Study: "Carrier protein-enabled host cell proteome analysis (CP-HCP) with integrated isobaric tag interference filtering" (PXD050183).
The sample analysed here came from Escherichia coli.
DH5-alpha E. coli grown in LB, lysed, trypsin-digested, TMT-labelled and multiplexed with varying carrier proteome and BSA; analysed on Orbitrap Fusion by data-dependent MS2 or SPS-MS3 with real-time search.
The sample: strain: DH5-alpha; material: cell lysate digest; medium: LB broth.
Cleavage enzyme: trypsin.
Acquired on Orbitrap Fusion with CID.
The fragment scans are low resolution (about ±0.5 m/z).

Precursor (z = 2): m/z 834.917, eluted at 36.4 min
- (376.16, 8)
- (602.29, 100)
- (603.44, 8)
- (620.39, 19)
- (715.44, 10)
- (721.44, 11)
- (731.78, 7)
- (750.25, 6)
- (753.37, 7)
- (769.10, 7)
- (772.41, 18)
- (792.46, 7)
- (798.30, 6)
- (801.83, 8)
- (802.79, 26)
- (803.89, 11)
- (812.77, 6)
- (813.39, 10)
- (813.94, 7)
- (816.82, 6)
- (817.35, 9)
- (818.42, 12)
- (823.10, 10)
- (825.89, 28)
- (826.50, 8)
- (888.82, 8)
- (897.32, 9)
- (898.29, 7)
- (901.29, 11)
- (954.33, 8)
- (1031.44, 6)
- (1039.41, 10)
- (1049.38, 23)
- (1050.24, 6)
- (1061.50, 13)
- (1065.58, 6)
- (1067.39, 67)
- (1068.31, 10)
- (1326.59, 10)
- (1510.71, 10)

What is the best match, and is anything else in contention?
LFTDMC[+57.0215]EGLPEK[+229.1629], 99%

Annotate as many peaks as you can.
y(1)+ = 376.16, y(3)+ = 602.29, y(3)+ 13C = 603.44, y(4)+ = 715.44, b(6)-H2O+ = 750.25, y(5)+ = 772.41, precursor-H2O++ = 825.89, b(7)+ = 897.32, b(7)+ 13C = 898.29, y(6)+ = 901.29, b(8)+ = 954.33, a(9)+ = 1039.41, b(9)-H2O+ = 1049.38, b(9)-H2O+ 13C = 1050.24, y(7)+ = 1061.50, b(9)+ = 1067.39, b(9)+ 13C = 1068.31

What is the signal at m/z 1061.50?
m/z 1061.50: y(7)+, the last 7 residues (CEGLPEK), charge 1+.